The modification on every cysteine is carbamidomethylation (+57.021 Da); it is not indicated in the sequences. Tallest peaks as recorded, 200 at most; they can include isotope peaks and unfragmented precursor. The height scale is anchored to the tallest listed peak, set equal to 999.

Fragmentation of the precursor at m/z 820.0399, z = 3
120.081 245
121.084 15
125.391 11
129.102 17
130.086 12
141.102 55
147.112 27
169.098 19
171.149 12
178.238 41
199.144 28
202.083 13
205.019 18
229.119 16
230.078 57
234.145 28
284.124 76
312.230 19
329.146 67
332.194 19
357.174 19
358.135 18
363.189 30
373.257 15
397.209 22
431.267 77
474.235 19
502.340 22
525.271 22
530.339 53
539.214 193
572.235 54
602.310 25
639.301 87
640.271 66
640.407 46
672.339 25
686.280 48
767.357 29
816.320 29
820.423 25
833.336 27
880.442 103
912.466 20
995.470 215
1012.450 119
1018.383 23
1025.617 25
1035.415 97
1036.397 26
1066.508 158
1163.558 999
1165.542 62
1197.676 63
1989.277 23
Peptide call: NDVNENFSDFLPADLQFESEK (99%)
Formula: C108H156N26O40
Theoretical neutral mass: 2457.0972 Da
Matched intensity: 71%
Backbone bonds with an ion: 14 of 20
Order not shown by the fragments: N1-D2, N4-E5, S8-D9, F10-L11, F17-E18, S19-E20
Fragment annotation: imm. F at 120.081, imm. F+i at 121.084, y1-H2O at 129.102, y1-NH3 at 130.086, internal PA-CO at 141.102, y1 at 147.112, internal PA at 169.098, a2 at 202.083, internal DL at 229.119, b2 at 230.078, internal PAD at 284.124, b3 at 329.146, internal NEN at 358.135, y3 at 363.189, internal LPAD at 397.209, internal PADLQ at 525.271, b5 at 572.235, y5 at 639.301, internal PADLQF at 672.339, b6 at 686.280, y6 at 767.357, b7-NH3 at 816.320, b7 at 833.336, y7 at 880.442, y8 at 995.470, b9-NH3 at 1018.383, b9 at 1035.415, y9 at 1066.508, y10 at 1163.558

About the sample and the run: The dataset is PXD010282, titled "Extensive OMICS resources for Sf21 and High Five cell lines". The study covers Spodoptera frugiperda and Trichoplusia ni. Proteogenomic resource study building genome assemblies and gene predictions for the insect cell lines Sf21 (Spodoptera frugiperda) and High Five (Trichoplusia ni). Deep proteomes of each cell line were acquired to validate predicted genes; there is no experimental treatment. The sample: strain: High Five; material: cells; extract: tryptic peptides, high pH reversed-phase prefractionated; method: MaxQuant Andromeda peak list, HCD FTMS. The protease here was trypsin. These are deconvoluted peaks, so an ion of higher charge, the precursor included, can appear at its 1+ m/z.